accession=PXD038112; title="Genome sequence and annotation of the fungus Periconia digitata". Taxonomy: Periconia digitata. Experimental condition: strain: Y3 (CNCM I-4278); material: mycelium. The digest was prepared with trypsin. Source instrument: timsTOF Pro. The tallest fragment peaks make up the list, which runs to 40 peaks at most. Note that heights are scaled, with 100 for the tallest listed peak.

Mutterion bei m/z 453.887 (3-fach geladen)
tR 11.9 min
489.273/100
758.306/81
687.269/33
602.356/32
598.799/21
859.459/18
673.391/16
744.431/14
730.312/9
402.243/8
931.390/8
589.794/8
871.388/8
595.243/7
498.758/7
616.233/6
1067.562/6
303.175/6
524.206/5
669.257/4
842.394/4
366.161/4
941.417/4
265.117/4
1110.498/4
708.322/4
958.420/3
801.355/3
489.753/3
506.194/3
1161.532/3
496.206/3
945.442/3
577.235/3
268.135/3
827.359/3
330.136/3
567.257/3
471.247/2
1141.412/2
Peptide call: YEAHDAALSVQR [99%]
Molecular formula: C58H90N18O20
Calculated mass: 1358.6579 Da
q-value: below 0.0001
Protein match: Fatty acid synthase subunit alpha (PDIGIT_LOCUS13350, A0A9W4UQV6)
Taxon: Periconia digitata
Precursor neutral mass: 1358.639 Da
Fragment ions:
ion	m/z
a2	265.117
y2	303.175
y3	402.243
y4	489.273
y9-H2O++	489.753
y9++	498.758
y11-H2O++	589.794
y11++	598.799
y5	602.356
b5	616.233
b6-H2O	669.257
y6	673.391
b6	687.269
a7	730.312
y7	744.431
b7	758.306
y8	859.459
b8	871.388
b9	958.420
y10	1067.562